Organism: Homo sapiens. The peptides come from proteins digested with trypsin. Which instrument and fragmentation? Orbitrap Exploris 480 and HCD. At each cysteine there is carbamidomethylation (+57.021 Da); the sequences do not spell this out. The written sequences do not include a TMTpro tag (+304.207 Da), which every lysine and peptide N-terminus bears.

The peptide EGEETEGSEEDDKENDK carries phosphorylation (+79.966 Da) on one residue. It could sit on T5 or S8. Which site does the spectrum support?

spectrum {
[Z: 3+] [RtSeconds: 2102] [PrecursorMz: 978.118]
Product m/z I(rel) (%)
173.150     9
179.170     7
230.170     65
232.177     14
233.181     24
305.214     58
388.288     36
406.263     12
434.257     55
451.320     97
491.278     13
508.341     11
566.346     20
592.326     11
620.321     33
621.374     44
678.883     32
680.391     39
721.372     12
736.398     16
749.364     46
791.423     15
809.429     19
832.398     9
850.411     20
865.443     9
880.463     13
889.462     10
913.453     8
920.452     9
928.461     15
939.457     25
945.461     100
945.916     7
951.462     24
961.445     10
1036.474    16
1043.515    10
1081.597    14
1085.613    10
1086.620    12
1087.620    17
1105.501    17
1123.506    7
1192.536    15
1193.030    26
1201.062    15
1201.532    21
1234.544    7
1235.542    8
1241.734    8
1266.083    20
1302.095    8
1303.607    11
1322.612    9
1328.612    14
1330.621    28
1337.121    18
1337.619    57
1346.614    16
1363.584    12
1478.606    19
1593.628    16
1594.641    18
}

Modified at S8: EGEETEGS[Phospho]EEDDKENDK. With the modification on S8 there is a fit to b_5 at 850.411 and b_7 at 1036.474; with it on T5 there is not.

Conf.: high, 99%
Explained peaks: 305.214 [whole tag], 406.263 [a_1], 434.257 [b_1], 451.320 [y_1], 491.278 [b_2], 566.346 [y_2], 592.326 [a_3], 620.321 [b_3], 621.374 [y_5^2], 678.883 [y_6^2], 680.391 [y_3], 721.372 [a_4], 736.398 [y_7^2], 749.364 [b_4], 791.423 [y_4-H2O], 809.429 [y_4], 832.398 [b_5-H2O], 850.411 [b_5], 865.443 [y_9^2], 928.461 [y_11-H3PO4^2], 945.461 [p-H3PO4^3], 961.445 [b_6-H2O], 1036.474 [b_7], 1043.515 [y_13-H3PO4^2], 1105.501 [b_8-H3PO4], 1192.536 [b_16-H3PO4^2], 1193.030 [b_16-H3PO4^2+i], 1201.062 [y_16-H3PO4^2], 1234.544 [b_9-H3PO4], 1235.542 [b_9-H3PO4+i], 1241.734 [y_5], 1363.584 [b_10-H3PO4], 1478.606 [b_11-H3PO4], 1593.628 [b_12-H3PO4], 1594.641 [b_12-H3PO4+i]